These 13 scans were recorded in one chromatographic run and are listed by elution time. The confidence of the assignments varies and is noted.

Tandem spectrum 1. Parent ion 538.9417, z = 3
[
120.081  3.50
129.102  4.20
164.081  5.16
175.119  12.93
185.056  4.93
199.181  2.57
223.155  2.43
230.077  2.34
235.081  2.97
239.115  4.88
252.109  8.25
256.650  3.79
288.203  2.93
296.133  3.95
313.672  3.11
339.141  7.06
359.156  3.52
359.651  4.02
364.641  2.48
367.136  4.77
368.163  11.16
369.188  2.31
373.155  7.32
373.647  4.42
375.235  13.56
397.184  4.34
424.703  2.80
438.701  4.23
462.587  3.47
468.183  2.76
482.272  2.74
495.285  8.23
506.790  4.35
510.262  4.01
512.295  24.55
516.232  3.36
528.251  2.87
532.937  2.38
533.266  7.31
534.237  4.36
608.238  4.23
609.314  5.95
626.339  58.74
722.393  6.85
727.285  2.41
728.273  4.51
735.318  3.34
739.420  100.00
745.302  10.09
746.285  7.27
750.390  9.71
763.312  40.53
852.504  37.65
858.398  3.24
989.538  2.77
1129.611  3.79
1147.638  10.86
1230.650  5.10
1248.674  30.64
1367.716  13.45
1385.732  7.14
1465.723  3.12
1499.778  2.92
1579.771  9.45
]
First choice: N(deam)NHTGTHILNHSLR
Confidence: probable, 85%
Next best: NN(deam)HTGTHILNHSLR (unlikely, 10%)
These differ only in where the modification sits.
Peak labels under the best match: 175.119 = y1 | 288.203 = y2 | 375.235 = y3 | 512.295 = y4 | 256.650 = y4^2 | 626.339 = y5 | 313.672 = y5^2 | 739.420 = y6 | 852.504 = y7 | 495.285 = y8^2 | 1147.638 = y10 | 1248.674 = y11 | 1385.732 = y12 | 462.587 = y12^3 | 1499.778 = y13 | 750.390 = y13^2 | 230.077 = b2 | 367.136 = b3 | 468.183 = b4 | 763.312 = b7 | 438.701 = b8^2 | 609.314 = y5-NH3 | 722.393 = y6-NH3 | 1129.611 = y10-H2O | 1367.716 = y12-H2O | 608.238 = b6-H2O | 745.302 = b7-H2O | 746.285 = b7-NH3 | 373.155 = b7-H2O^2 | 373.647 = b7-NH3^2 | 339.141 = a3 | 735.318 = a7 | 532.937 = p-H2O^3 | 533.266 = p-NH3^3 | 239.115 = int HT | 252.109 = int NH | 296.133 = int HTG | 397.184 = int HTGT

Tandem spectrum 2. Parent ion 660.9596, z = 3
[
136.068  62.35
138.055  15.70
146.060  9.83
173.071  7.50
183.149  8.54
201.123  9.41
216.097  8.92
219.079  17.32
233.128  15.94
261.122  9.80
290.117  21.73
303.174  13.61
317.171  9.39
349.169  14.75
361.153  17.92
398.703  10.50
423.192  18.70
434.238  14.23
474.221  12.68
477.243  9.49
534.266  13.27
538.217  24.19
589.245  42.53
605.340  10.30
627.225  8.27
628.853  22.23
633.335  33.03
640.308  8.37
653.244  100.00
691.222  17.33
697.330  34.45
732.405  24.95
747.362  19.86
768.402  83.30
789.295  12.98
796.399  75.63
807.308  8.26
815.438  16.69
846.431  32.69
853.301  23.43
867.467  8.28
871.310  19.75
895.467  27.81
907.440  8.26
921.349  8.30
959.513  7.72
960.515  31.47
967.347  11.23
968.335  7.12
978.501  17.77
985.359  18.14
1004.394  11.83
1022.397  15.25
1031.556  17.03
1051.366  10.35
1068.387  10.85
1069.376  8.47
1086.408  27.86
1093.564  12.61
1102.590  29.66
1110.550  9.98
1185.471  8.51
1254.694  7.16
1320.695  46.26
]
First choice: YPIEHGVVTNW(diox)DDM(ox)EK
Confidence: probable, 90%
Next best: none found
Peak labels: 423.192 = y3 | 538.217 = y4 | 653.244 = y5 | 871.310 = y6 | 985.359 = y7 | 1086.408 = y8 | 1185.471 = y9 | 261.122 = b2 | 640.308 = b5 | 697.330 = b6 | 349.169 = b6^2 | 796.399 = b7 | 398.703 = b7^2 | 895.467 = b8 | 1110.550 = b10 | 474.221 = y4-CH4SO | 589.245 = y5-CH4SO | 853.301 = y6-H2O | 967.347 = y7-H2O | 968.335 = y7-NH3 | 1068.387 = y8-H2O | 1069.376 = y8-NH3 | 978.501 = b9-H2O | 233.128 = a2 | 768.402 = a7 | 867.467 = a8 | 477.243 = int PIEH | 534.266 = int PIEHG | 633.335 = int PIEHGV

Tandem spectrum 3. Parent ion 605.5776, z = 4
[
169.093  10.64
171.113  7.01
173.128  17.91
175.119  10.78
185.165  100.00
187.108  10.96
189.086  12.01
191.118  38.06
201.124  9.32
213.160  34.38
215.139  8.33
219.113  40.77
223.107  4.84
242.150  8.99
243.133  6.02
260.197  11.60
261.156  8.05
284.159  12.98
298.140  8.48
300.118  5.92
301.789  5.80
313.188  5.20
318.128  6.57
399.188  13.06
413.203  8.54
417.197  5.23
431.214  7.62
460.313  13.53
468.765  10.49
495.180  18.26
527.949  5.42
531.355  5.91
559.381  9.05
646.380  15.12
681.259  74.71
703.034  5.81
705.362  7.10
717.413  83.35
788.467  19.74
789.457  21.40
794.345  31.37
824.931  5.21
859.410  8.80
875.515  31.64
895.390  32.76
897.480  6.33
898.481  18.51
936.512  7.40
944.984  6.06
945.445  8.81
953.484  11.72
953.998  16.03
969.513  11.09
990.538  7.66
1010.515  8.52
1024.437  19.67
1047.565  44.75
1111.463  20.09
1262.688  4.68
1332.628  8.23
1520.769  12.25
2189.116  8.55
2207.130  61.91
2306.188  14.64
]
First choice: IVTSIEQKEESKGN(deam)STQVSLIK
Confidence: probable, 95%
Next best: none found
Peak labels: 260.197 = y2 | 460.313 = y4 | 559.381 = y5 | 875.515 = y8 | 990.538 = y9 | 1047.565 = y10 | 1262.688 = y12 | 1520.769 = y14 | 824.931 = y15^2 | 953.484 = y17^2 | 2207.130 = y20 | 2306.188 = y21 | 213.160 = b2 | 944.984 = y17-NH3^2 | 2189.116 = y20-H2O | 185.165 = a2 | 431.214 = int TSIE

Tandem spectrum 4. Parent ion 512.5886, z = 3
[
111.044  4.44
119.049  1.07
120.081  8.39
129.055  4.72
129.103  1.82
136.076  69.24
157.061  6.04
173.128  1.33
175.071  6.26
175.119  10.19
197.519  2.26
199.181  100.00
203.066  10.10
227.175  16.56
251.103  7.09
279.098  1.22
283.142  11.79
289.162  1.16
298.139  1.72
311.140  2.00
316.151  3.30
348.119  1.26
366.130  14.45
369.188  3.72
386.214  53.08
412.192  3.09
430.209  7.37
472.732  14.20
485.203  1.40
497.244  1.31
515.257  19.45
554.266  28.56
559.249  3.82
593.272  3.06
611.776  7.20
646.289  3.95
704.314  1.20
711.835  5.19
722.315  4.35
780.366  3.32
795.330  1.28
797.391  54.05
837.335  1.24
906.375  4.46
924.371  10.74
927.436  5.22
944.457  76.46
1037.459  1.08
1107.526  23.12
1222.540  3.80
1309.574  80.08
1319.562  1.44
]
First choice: LISDYFN(-nh3)GKEPNR
Confidence: likely, 75%
Next best: something unlisted (unlikely, 25%)
Peak labels: 175.119 = y1 | 289.162 = y2 | 386.214 = y3 | 515.257 = y4 | 797.391 = y7 | 944.457 = y8 | 472.732 = y8^2 | 1107.526 = y9 | 554.266 = y9^2 | 1222.540 = y10 | 611.776 = y10^2 | 1309.574 = y11 | 711.835 = y12^2 | 227.175 = b2 | 369.188 = y3-NH3 | 497.244 = y4-H2O | 780.366 = y7-NH3 | 927.436 = y8-NH3 | 646.289 = y11-H2O^2 | 199.181 = a2 | 175.071 = int SD-CO | 203.066 = int SD | 251.103 = int DY-CO | 279.098 = int DY | 283.142 = int N(-nh3)GK | 298.139 = int ISD-H2O | 311.140 = int YF | 316.151 = int ISD | 348.119 = int SDY-H2O | 366.130 = int SDY | 430.209 = int FN(-nh3)GK | 120.081 = F immonium | 136.076 = Y immonium

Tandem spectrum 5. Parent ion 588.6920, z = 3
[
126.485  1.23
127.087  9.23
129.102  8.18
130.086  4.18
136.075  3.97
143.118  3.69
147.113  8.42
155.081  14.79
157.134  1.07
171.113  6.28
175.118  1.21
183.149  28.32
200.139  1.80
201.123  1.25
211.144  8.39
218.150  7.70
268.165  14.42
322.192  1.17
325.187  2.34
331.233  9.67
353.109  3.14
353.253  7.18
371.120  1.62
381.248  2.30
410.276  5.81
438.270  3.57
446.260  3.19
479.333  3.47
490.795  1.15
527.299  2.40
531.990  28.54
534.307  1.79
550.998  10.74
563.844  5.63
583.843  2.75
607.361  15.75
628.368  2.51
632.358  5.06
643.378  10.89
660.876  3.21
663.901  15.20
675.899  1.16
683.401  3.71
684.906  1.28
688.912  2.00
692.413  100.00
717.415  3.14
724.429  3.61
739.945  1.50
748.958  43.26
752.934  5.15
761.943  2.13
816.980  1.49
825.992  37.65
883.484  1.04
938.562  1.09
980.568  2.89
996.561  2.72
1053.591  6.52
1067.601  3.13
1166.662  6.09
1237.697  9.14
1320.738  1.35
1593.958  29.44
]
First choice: IGPLGLSPK(me3)KVGEDIAK
Confidence: possible, 45%
Next best: IGPLGLSPKK(me3)VGEDIAK (possible, 40%); something unlisted (unlikely, 15%)
These differ only in where the modification sits.
Peak labels under the best match: 147.113 = y1 | 218.150 = y2 | 331.233 = y3 | 446.260 = y4 | 563.844 = y10^2 | 607.361 = y11^2 | 663.901 = y12^2 | 692.413 = y13^2 | 748.958 = y14^2 | 1593.958 = y15 | 531.990 = y15^3 | 825.992 = y16^2 | 550.998 = y16^3 | 171.113 = b2 | 268.165 = b3 | 381.248 = b4 | 438.270 = b5 | 717.415 = b14^2 | 129.102 = y1-H2O | 130.086 = y1-NH3 | 200.139 = y2-H2O | 201.123 = y2-NH3 | 683.401 = y13-H2O^2 | 739.945 = y14-H2O^2 | 816.980 = y16-H2O^2 | 143.118 = a2 | 353.253 = a4 | 410.276 = a5 | 127.087 = int GP-CO | 155.081 = int GP | 183.149 = int PL-CO | 211.144 = int PL | 325.187 = int GPLG

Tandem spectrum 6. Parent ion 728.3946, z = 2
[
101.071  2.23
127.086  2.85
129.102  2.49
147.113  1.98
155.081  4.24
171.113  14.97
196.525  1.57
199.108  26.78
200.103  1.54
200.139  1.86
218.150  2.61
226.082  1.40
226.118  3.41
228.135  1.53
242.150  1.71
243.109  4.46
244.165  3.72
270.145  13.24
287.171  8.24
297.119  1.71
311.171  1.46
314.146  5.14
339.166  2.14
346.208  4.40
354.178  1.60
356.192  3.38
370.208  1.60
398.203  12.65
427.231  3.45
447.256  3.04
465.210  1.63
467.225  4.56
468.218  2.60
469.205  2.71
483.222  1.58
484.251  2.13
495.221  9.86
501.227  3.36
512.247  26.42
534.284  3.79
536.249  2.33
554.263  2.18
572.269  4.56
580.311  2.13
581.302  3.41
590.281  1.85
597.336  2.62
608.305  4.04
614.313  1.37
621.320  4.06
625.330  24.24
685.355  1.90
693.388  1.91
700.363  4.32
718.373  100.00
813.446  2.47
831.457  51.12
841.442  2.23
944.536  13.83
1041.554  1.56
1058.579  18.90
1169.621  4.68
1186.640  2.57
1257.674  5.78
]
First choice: (+26)-TAAQNIIPSSTGAAK
Confidence: probable, 85%
Next best: something unlisted (unlikely, 15%)
Peak labels: 147.113 = y1 | 218.150 = y2 | 346.208 = y4 | 447.256 = y5 | 534.284 = y6 | 621.320 = y7 | 718.373 = y8 | 831.457 = y9 | 944.536 = y10 | 1058.579 = y11 | 1186.640 = y12 | 1257.674 = y13 | 199.108 = b2 | 270.145 = b3 | 398.203 = b4 | 512.247 = b5 | 625.330 = b6 | 129.102 = y1-H2O | 200.139 = y2-H2O | 700.363 = y8-H2O | 813.446 = y9-H2O | 1041.554 = y11-NH3 | 1169.621 = y12-NH3 | 495.221 = b5-NH3 | 608.305 = b6-NH3 | 171.113 = a2 | 242.150 = a3 | 370.208 = a4 | 484.251 = a5 | 597.336 = a6 | 200.103 = int AQ | 228.135 = int NI | 243.109 = int QN | 314.146 = int AQN | 356.192 = int QNI | 427.231 = int AQNI | 501.227 = int PSSTGA | 101.071 = Q immonium

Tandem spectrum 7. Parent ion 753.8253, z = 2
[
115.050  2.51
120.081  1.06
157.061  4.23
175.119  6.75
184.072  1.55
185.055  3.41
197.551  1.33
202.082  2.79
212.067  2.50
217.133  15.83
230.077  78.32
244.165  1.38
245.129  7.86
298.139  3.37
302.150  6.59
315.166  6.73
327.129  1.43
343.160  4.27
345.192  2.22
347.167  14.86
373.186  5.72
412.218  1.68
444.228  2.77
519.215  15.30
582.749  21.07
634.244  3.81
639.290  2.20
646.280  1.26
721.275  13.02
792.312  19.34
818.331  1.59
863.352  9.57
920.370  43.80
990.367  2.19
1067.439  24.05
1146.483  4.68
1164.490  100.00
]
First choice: NN(deam)IPFGAASDGDGDR
Confidence: possible, 60%
Next best: N(deam)NIPFGAASDGDGDR (unlikely, 35%)
These differ only in where the modification sits.
Peak labels under the best match: 175.119 = y1 | 347.167 = y3 | 519.215 = y5 | 634.244 = y6 | 721.275 = y7 | 792.312 = y8 | 863.352 = y9 | 920.370 = y10 | 1067.439 = y11 | 1164.490 = y12 | 582.749 = y12^2 | 639.290 = y13^2 | 230.077 = b2 | 343.160 = b3 | 1146.483 = y12-H2O | 212.067 = b2-H2O | 202.082 = a2 | 315.166 = a3 | 217.133 = int PF-CO | 245.129 = int PF | 302.150 = int PFG | 373.186 = int PFGA | 120.081 = F immonium

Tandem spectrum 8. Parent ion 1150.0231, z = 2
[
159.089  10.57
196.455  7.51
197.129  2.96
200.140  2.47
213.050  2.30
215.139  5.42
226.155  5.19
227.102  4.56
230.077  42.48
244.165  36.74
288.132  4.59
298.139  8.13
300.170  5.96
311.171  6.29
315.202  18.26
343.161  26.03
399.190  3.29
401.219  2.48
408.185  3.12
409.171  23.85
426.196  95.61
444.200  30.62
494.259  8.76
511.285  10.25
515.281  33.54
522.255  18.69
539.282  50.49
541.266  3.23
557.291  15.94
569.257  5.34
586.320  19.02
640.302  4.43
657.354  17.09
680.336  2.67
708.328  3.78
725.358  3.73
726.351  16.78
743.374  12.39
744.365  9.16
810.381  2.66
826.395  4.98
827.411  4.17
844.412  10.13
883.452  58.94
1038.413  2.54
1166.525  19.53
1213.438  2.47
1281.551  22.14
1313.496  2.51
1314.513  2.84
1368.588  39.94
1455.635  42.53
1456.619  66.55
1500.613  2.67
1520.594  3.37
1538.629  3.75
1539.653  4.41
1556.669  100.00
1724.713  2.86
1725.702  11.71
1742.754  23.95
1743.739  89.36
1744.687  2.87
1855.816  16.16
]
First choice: DNLTLWTSSDN(-nh3)GEPEAAAEAPK
Confidence: likely, 70%
Next best: something unlisted (unlikely, 30%)
Peak labels: 244.165 = y2 | 315.202 = y3 | 515.281 = y5 | 586.320 = y6 | 657.354 = y7 | 883.452 = y9 | 1166.525 = y12 | 1281.551 = y13 | 1368.588 = y14 | 1455.635 = y15 | 1556.669 = y16 | 1742.754 = y17 | 230.077 = b2 | 343.161 = b3 | 444.200 = b4 | 557.291 = b5 | 743.374 = b6 | 844.412 = b7 | 1855.816 = b18 | 226.155 = y2-H2O | 1539.653 = y16-NH3 | 1724.713 = y17-H2O | 1725.702 = y17-NH3 | 213.050 = b2-NH3 | 426.196 = b4-H2O | 539.282 = b5-H2O | 725.358 = b6-H2O | 726.351 = b6-NH3 | 826.395 = b7-H2O | 197.129 = int LT-H2O | 215.139 = int LT | 227.102 = int EP | 288.132 = int WT | 298.139 = int PEA | 300.170 = int LW | 401.219 = int TLW | 569.257 = int PEAAAE

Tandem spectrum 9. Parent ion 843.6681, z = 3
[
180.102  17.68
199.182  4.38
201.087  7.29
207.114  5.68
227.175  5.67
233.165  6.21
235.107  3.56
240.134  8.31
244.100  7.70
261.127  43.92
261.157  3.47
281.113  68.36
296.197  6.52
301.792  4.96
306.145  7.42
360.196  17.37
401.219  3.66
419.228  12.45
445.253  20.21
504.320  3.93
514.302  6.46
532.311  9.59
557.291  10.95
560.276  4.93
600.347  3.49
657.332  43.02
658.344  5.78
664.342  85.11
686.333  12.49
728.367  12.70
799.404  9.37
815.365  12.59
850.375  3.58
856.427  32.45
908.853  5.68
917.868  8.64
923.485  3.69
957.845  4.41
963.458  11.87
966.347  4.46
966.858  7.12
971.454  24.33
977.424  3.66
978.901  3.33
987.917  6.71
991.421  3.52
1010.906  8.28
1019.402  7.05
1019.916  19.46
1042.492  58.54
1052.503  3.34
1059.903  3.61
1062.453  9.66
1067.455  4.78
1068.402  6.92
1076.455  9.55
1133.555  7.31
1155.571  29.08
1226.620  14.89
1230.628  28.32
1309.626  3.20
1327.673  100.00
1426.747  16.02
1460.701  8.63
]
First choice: AEEKVEEKEES(ph)DEDM(ox)GFGLFD
Confidence: likely, 75%
Next best: something unlisted (unlikely, 25%)
Peak labels: 281.113 = y2 | 201.087 = b2 | 557.291 = b5 | 686.333 = b6 | 815.365 = b7 | 966.347 = b16^2 | 1068.402 = b18^2 | 957.845 = b16-NH3^2 | 1019.402 = b18-H3PO4^2

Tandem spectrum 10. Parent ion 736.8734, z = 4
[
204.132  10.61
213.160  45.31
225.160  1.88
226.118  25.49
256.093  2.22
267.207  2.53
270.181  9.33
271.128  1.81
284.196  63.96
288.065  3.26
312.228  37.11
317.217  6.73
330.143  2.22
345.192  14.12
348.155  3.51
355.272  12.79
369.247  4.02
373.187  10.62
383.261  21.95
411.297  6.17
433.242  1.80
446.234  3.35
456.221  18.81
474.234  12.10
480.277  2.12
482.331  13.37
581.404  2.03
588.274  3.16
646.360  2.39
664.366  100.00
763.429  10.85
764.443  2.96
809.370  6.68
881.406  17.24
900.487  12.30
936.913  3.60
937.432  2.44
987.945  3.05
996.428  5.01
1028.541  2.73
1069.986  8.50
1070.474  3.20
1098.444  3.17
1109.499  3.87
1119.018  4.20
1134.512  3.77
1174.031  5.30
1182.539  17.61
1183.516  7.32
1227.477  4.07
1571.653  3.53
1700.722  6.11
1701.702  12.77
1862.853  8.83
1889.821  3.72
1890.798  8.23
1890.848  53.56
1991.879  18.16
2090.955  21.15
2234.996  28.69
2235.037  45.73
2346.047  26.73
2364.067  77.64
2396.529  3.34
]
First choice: VVLVAVPGAFTPTC(gsh)QQQHVPSYLGK
Confidence: likely, 80%
Next best: something unlisted (unlikely, 20%)
Peak labels: 204.132 = y2 | 317.217 = y3 | 480.277 = y4 | 664.366 = y6 | 763.429 = y7 | 900.487 = y8 | 1028.541 = y9 | 1890.848 = y14 | 1991.879 = y15 | 1069.986 = y16^2 | 2364.067 = y19 | 1182.539 = y19^2 | 312.228 = b3 | 411.297 = b4 | 482.331 = b5 | 581.404 = b6 | 646.360 = y6-H2O | 936.913 = y14-H2O^2 | 937.432 = y14-NH3^2 | 987.945 = y15-NH3^2 | 2346.047 = y19-H2O | 1174.031 = y19-NH3^2 | 213.160 = int VL | 226.118 = int PGA | 270.181 = int VAV | 284.196 = int LVA | 330.143 = int PSY-H2O | 348.155 = int PSY | 373.187 = int PGAF | 383.261 = int VLVA | 474.234 = int PGAFT

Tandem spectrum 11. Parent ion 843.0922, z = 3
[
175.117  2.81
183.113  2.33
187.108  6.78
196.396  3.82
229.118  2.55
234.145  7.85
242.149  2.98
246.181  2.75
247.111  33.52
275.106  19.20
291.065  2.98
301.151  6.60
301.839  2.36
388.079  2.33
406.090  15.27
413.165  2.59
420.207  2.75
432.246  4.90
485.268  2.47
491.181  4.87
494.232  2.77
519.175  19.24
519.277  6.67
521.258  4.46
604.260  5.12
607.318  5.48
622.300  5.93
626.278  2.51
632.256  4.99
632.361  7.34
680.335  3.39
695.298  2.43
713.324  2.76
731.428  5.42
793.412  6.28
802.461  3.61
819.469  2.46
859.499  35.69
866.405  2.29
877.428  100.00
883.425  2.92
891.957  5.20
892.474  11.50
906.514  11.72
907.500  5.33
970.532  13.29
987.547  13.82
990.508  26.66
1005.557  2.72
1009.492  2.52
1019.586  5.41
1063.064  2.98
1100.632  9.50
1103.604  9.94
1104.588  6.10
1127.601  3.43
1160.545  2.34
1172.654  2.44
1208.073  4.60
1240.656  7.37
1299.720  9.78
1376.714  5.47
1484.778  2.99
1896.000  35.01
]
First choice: no peptide assigned

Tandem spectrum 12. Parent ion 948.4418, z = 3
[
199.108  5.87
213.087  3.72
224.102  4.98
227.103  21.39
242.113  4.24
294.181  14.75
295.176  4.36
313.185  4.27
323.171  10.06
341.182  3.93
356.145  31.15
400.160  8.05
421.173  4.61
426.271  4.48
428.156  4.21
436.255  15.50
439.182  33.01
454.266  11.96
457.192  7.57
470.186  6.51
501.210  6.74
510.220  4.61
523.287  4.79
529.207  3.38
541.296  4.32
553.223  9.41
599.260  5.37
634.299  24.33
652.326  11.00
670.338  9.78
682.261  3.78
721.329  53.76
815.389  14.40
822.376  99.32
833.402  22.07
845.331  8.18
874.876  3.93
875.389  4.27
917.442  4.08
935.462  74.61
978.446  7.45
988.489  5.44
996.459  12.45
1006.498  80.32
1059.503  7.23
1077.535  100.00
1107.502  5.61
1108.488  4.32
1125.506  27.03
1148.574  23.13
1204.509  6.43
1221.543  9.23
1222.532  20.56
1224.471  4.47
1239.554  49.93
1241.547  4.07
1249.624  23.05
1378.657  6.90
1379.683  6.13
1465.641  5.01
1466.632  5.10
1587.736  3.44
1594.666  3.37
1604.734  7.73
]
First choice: GPSVLSEYYENPEETAAALTSD(-h2o)GWFK
Confidence: probable, 85%
Next best: something unlisted (unlikely, 15%)
Peak labels: 294.181 = y2 | 634.299 = y5 | 721.329 = y6 | 822.376 = y7 | 935.462 = y8 | 1006.498 = y9 | 1077.535 = y10 | 1148.574 = y11 | 1249.624 = y12 | 1378.657 = y13 | 1604.734 = y15 | 242.113 = b3 | 341.182 = b4 | 454.266 = b5 | 541.296 = b6 | 670.338 = b7 | 833.402 = b8 | 996.459 = b9 | 1125.506 = b10 | 1239.554 = b11 | 1465.641 = b13 | 1594.666 = b14 | 917.442 = y8-H2O | 988.489 = y9-H2O | 1587.736 = y15-NH3 | 224.102 = b3-H2O | 323.171 = b4-H2O | 436.255 = b5-H2O | 523.287 = b6-H2O | 652.326 = b7-H2O | 815.389 = b8-H2O | 978.446 = b9-H2O | 1107.502 = b10-H2O | 1221.543 = b11-H2O | 1222.532 = b11-NH3 | 313.185 = a4 | 426.271 = a5 | 199.108 = int PE-CO | 227.103 = int PE | 356.145 = int PEE | 428.156 = int SD(-h2o)GW | 457.192 = int PEET | 470.186 = int ENPE | 1466.632 = b13+i

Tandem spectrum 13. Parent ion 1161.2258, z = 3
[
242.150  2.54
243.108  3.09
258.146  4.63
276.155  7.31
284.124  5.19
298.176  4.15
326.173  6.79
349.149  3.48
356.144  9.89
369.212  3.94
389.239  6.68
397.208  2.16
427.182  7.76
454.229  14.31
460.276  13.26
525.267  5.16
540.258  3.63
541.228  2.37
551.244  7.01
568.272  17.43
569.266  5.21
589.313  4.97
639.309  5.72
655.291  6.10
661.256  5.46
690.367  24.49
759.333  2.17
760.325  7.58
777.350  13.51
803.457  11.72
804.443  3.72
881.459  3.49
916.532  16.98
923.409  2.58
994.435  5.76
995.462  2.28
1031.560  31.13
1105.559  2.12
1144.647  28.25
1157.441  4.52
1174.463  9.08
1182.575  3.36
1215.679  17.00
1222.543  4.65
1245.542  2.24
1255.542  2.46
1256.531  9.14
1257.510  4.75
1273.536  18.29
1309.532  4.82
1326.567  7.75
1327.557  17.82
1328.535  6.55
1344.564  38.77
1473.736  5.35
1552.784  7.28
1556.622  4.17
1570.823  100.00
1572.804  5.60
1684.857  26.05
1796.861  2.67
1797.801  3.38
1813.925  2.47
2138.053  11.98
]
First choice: YGQSAGNVGD(-h2o)EGGVAPDIQNPEEALDLITEAIEK
Confidence: likely, 75%
Next best: YGQSAGNVGDE(-h2o)GGVAPDIQNPEEALDLITEAIEK (unlikely, 10%); something unlisted (unlikely, 15%)
These differ only in where the modification sits.
Peak labels under the best match: 276.155 = y2 | 389.239 = y3 | 460.276 = y4 | 589.313 = y5 | 690.367 = y6 | 803.457 = y7 | 916.532 = y8 | 1031.560 = y9 | 1144.647 = y10 | 1215.679 = y11 | 1570.823 = y14 | 1684.857 = y15 | 349.149 = b3 | 777.350 = b8 | 1174.463 = b13 | 1273.536 = b14 | 1344.564 = b15 | 1797.801 = b19 | 258.146 = y2-H2O | 661.256 = b7-NH3 | 759.333 = b8-H2O | 760.325 = b8-NH3 | 1157.441 = b13-NH3 | 1255.542 = b14-H2O | 1326.567 = b15-H2O | 1327.557 = b15-NH3 | 1245.542 = a14 | 242.150 = int IQ | 243.108 = int QN | 284.124 = int APD | 326.173 = int PDI | 356.144 = int PEE | 397.208 = int APDI | 427.182 = int PEEA | 454.229 = int PDIQ | 568.272 = int PDIQN | 655.291 = int PEEALD

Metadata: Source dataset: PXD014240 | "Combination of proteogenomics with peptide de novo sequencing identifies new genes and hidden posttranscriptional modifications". Species of origin: Sordaria macrospora. Experimental condition: strain: R19027 (wild type); genotype: wild type; genome: PRJNA391581; material: mycelium; time: 7 days; medium: BMM liquid medium; method: trypsin digestion, pH 8. Digestion: trypsin.